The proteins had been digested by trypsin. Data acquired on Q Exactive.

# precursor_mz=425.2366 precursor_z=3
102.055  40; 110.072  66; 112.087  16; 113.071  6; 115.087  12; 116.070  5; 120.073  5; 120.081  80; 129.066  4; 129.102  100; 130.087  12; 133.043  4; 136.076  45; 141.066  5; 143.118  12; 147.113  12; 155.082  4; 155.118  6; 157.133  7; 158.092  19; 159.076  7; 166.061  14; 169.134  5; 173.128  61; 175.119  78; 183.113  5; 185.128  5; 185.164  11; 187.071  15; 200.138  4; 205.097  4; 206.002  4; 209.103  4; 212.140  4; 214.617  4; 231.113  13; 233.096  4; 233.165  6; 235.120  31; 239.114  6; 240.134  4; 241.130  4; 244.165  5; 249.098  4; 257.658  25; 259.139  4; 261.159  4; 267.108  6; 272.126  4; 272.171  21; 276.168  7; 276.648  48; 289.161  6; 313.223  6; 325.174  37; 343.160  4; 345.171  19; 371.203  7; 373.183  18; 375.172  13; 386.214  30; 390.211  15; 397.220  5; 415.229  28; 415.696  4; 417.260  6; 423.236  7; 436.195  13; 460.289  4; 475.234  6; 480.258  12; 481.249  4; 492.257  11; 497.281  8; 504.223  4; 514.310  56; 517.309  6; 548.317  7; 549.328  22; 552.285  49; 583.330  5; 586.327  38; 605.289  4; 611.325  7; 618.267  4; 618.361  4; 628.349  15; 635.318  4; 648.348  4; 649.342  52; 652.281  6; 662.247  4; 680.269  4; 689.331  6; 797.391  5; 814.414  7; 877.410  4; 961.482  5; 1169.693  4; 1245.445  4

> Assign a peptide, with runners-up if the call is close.
1. KALFGENPNRK: 99%

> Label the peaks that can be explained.
m/z 129.10: y1-H2O+
m/z 120.08: imm(F)
m/z 514.31: y4+
m/z 102.06: imm(E)
m/z 257.66: y4++
m/z 112.09: imm(R-NH3)
m/z 628.35: y5+
m/z 147.11: y1+
m/z 130.09: y1-NH3+
m/z 497.28: y4-NH3+
m/z 611.33: y5-NH3+
m/z 814.41: y7+
m/z 517.31: b5+
m/z 417.26: y3+
m/z 313.22: b3+
m/z 961.48: y8+
m/z 183.11: b2-NH3+
m/z 797.39: y7-NH3+
m/z 481.25: y8++
m/z 200.14: b2+
m/z 460.29: b4+

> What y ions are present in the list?
y1, y3, y4, y5, y7 and y8.

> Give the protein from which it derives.
V-type proton ATPase subunit E (vma-4, Q01278), residues 217 to 227.

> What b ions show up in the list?
b2, b3, b4 and b5.